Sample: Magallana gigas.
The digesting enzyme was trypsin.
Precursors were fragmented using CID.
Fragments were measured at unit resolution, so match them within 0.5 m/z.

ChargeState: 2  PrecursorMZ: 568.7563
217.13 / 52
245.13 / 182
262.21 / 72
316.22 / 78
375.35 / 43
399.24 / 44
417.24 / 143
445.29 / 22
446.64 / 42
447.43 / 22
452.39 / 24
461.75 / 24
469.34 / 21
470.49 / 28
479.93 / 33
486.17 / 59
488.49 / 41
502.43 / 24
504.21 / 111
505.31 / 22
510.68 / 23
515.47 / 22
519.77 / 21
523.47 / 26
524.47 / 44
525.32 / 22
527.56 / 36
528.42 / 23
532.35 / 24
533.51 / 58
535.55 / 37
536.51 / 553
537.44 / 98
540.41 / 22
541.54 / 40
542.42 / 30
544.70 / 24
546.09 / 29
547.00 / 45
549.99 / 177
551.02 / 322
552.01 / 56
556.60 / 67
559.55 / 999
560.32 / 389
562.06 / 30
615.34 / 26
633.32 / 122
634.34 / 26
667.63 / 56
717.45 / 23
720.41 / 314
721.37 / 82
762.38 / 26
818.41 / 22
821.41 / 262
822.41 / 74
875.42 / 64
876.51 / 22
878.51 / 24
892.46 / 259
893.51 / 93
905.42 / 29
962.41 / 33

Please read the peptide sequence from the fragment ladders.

Precursor m/z = 568.7563, charge = 2+, neutral mass = 1135.498 Da.

y series, C-terminal end first, starting from the mass of water plus a proton (19.018):
y2 262.21: +243.19 = a gap consistent with D + K/Q, or E + N, or G + W, or R + S
y3 375.35: +113.14 = L/I
y? 720.41: +345.06 = an unresolved gap
y? 821.41: +101.00 = T
y? 892.46: +71.05 = A
Step from the final y ion to the whole peptide (MH+): 244.05 = a gap consistent with D + E, or F + P, or L/I + M, or M(+15.99) + P

b ions, from the N-terminus, starting at a proton (1.007):
b2 245.13: +244.12 = a gap consistent with D + E, or F + P, or L/I + M, or M(+15.99) + P
b3 316.22: +71.09 = A
b4 417.24: +101.02 = T
b5 504.21: +86.97 = S
b7 762.38: +258.17 = a mass that would fit E + E
b9 962.41: +200.03 = a gap consistent with A + E, or L/I + S, or T + V
Step from the final b ion to the whole peptide (MH+ - H2O): 156.08 = R

The complement of y 262.21 lies 87.11 from b 962.41: S

From these steps alone: (244.12 Da)ATS(258.17 Da)LSR. L = Leu or Ile.

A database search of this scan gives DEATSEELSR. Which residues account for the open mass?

The gap of 244.12 is DE, calculated 244.070.
The gap of 258.17 is EE, calculated 258.085.
The peptide's calculated mass is 1135.499 Da.

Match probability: 99%
Assignments: y2 +SR = 262.21, y3 +L = 375.35, y6 +SEE = 720.41, y7 +T = 821.41, y8 +A = 892.46, b2 +DE = 245.13, b3 +A = 316.22, b4 +T = 417.24, b5 +S = 504.21, b7 +EE = 762.38, b9 +LS = 962.41, b4-H2O = 399.24, a2 = 217.13, b6 or y5 = 633.32, parent-H2O^2 = 559.55, b5 isotope = 505.31, y6 isotope = 721.37, y7 isotope = 822.41, y8 isotope = 893.51